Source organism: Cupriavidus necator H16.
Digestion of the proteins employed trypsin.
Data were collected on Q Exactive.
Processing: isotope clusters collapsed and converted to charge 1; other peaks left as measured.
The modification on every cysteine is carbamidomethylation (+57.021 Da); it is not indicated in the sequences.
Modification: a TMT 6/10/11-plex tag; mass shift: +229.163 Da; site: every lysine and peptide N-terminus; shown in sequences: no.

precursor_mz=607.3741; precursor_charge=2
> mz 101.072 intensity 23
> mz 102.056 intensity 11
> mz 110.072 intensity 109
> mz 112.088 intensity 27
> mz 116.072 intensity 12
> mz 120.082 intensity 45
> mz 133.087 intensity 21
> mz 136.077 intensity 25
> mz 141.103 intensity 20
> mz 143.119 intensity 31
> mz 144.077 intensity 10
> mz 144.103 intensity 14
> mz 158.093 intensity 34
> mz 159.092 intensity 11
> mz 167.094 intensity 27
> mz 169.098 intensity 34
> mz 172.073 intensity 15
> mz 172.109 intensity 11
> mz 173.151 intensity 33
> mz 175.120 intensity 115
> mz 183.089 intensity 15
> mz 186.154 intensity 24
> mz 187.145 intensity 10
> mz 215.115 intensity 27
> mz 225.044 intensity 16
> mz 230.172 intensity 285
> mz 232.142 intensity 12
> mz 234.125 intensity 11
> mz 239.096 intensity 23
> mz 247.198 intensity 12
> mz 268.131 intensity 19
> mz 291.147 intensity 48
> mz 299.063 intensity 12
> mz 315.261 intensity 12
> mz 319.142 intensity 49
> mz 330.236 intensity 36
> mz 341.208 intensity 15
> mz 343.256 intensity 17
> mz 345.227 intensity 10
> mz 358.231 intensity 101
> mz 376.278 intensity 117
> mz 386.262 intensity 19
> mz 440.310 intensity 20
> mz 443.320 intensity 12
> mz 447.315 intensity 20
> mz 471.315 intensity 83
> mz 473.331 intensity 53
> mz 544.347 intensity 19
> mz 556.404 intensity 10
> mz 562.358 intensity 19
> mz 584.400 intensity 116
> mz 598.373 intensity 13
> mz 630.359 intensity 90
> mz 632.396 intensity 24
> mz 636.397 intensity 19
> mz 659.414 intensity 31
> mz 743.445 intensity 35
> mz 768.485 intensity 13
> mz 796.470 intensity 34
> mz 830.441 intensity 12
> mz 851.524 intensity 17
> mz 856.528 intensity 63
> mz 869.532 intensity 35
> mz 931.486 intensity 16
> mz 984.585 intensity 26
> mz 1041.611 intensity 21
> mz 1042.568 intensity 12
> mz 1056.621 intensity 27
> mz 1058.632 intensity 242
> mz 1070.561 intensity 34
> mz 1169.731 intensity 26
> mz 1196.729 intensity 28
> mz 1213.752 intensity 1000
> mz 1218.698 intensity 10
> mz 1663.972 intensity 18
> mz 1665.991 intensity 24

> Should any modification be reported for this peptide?
No, there is none to report.

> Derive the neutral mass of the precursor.
From (m/z − 1.00728) × 2 we get 1212.734 Da.

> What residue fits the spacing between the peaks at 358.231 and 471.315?
The spacing comes out at 113.084. That corresponds to leucine or isoleucine (L/I), residue mass 113.084.

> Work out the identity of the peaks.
[(101.072, "Imm-Q"), (112.088, "Imm-R-NH3"), (158.093, "y1-NH3"), (175.120, "y1"), (215.115, "y2-NH3"), (230.172, "intact tag"), (232.142, "y2"), (330.236, "a1"), (345.227, "y3"), (358.231, "b1"), (443.320, "a2"), (471.315, "b2"), (556.404, "a3"), (584.400, "b3"), (598.373, "prec-H2O^2+"), (630.359, "y6"), (743.445, "y7"), (768.485, "b5"), (851.524, "b6-H2O"), (856.528, "y8"), (869.532, "b6"), (1213.752, "prec")]

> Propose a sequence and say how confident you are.
QLLPSTIGR
Probability: 90%

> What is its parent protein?
Uptake hydrogenase large subunit (hoxG, P31891), residues 464 to 472.

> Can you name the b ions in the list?
b1, b2, b3, b5 and b6.

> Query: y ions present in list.
y1, y2, y3, y6, y7 and y8.